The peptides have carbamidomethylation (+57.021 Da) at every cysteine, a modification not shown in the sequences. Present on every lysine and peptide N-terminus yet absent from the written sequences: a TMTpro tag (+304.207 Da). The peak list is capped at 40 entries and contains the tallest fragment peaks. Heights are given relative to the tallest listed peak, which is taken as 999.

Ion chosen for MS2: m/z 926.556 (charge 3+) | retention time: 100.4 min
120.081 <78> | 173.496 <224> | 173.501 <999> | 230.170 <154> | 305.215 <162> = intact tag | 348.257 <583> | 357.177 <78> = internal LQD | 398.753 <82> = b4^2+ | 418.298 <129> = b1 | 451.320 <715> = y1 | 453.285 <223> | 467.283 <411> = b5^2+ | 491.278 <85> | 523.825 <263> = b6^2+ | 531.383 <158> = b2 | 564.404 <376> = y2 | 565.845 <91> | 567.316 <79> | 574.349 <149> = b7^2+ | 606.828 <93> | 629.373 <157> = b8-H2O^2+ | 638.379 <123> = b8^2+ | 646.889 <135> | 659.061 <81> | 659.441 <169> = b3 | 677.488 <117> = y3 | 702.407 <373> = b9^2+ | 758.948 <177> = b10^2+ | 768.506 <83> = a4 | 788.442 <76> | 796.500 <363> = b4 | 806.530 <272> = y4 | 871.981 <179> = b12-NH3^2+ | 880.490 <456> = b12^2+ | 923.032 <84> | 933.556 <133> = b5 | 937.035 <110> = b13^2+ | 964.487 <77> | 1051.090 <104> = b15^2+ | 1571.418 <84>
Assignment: LLQHHITQQLQDIVEILK (99%)
Mods: only the fixed ones
Chemical formula: C114[13C]14H215N29[15N]4O34
Monoisotopic mass: 2776.6460 Da
Backbone bonds with an ion: 16 of 17
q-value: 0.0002
Protein match: Protein phosphatase 1H (Ppm1h, Q5M821)
Organism: Rattus norvegicus

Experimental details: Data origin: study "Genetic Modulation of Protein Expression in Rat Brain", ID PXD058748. The sample was obtained from Rattus norvegicus. Sample details: material: whole brain. The digestion used trypsin. Spectra were acquired by HCD fragmentation; the instrument was Orbitrap Fusion.